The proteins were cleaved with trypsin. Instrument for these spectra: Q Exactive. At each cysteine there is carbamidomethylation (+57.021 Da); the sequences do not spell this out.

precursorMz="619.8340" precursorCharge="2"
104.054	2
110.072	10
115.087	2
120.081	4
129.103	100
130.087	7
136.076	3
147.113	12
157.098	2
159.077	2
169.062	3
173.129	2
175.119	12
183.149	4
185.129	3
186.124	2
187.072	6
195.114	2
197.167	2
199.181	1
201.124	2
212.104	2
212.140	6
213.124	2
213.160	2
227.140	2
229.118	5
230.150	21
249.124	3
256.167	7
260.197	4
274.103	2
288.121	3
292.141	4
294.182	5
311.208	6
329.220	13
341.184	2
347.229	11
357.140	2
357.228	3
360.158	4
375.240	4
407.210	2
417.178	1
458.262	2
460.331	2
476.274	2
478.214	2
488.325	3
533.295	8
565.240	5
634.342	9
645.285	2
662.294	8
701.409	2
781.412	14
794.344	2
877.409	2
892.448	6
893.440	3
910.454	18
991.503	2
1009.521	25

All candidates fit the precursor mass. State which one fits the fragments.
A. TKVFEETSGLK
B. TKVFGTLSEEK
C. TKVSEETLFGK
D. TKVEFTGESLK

D
Ion matches (b and y): 7 for A, 5 for B, 5 for C and 13 for D.

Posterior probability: 99%
Fragment annotation:
- 147.113: y1+
- 260.197: y2+
- 347.229: y3+
- 476.274: y4+
- 533.295: y5+
- 634.342: y6+
- 781.412: y7+
- 910.454: y8+
- 1009.521: y9+
- 230.150: b2+
- 329.220: b3+
- 458.262: b4+
- 892.448: b8+
- 129.103: y1-H2O+
- 130.087: y1-NH3+
- 991.503: y9-H2O+
- 212.140: b2-H2O+
- 213.124: b2-NH3+
- 311.208: b3-H2O+
- 159.077: internal-TG
- 169.062: internal-GE-H2O
- 173.129: internal-SL-CO
- 187.072: internal-GE
- 201.124: internal-SL
- 229.118: internal-VE
- 249.124: internal-FT
- 274.103: internal-GES
- 288.121: internal-TGE
- 120.081: Imm-F